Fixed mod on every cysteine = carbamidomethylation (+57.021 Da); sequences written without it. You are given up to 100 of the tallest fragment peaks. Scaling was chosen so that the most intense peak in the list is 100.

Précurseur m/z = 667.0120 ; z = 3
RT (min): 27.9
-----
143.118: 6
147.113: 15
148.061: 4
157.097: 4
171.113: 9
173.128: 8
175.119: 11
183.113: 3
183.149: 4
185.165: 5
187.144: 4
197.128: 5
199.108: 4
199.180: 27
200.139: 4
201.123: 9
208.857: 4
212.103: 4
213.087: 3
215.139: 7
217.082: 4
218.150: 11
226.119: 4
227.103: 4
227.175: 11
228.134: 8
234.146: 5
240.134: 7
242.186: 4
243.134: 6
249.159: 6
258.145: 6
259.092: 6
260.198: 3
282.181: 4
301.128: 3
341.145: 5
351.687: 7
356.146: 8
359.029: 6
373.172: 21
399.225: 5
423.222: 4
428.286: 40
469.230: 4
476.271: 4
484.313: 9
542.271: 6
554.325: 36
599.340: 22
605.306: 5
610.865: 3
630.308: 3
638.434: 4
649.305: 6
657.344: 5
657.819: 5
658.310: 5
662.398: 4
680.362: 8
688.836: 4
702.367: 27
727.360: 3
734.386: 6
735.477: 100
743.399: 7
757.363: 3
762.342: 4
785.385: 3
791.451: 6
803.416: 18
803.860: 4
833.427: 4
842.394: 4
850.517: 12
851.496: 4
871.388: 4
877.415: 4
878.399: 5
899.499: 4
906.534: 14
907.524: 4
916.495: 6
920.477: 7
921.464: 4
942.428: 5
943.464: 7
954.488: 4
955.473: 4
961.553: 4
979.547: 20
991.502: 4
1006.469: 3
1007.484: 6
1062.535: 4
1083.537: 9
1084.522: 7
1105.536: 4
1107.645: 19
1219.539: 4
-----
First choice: LGIDKTDPNELTPEEISK
P(correct): 99%
Competing matches: none close
Mods: none
Elemental formula: C86H143N21O33
Theoretical neutral mass: 1998.0157 Da
Precursor neutral mass: 1998.014 Da
Peak assignments: 143.118 is a2 | 147.113 is y1 | 171.113 is b2 | 234.146 is y2 | 351.687 is y6++ | 399.225 is b4 | 469.230 is b9-NH3++ | 476.271 is y4 | 542.271 is b10++ | 605.306 is y5 | 702.367 is y6 | 743.399 is b7 | 803.416 is y7 | 916.495 is y8 | 943.464 is y17++ | 954.488 is b9 | 1083.537 is b10

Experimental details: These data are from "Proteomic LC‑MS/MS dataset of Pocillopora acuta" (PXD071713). The sample under study is from Pocillopora acuta. Recorded for this sample: material: whole larvae (pool of 10); time: stage 4 settler. Peptides were generated by digestion with trypsin. Instrument: Q Exactive HF; fragmentation: HCD.